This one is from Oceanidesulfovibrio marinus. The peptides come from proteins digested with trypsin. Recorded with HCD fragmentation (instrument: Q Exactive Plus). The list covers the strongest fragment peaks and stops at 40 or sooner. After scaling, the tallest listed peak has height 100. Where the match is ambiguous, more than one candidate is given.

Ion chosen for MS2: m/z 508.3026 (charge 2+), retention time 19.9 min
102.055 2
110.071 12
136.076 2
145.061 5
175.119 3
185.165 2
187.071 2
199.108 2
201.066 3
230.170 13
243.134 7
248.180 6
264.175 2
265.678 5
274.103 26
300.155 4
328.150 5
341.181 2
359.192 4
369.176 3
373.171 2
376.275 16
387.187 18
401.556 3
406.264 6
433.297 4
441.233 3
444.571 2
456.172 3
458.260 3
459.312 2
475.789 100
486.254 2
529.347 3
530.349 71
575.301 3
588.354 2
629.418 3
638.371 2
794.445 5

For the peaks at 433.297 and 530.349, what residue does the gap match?
The spacing comes out at 97.052. That corresponds to proline (P), residue mass 97.053.

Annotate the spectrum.
- 102.055: Imm-E
- 145.061: b2
- 187.071: int(GE)
- 230.170: cleaved tag
- 243.134: int(EL)
- 274.103: b3
- 300.155: int(GEL)
- 359.192: a4
- 369.176: b4-H2O
- 376.275: y1
- 387.187: b4
- 433.297: y2
- 458.260: a5
- 486.254: b5
- 530.349: y3
- 629.418: y4

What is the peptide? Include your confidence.
SGELVPGK(+229.16), 99%

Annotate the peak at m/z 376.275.
It is y1 at m/z 376.275: the last residue (K), charge 1+.

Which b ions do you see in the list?
b2, b3, b4 and b5.

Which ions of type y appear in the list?
y1, y2, y3 and y4.

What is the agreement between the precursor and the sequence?
Using the theoretical m/z of 508.3029, one obtains an error of -0.6 ppm.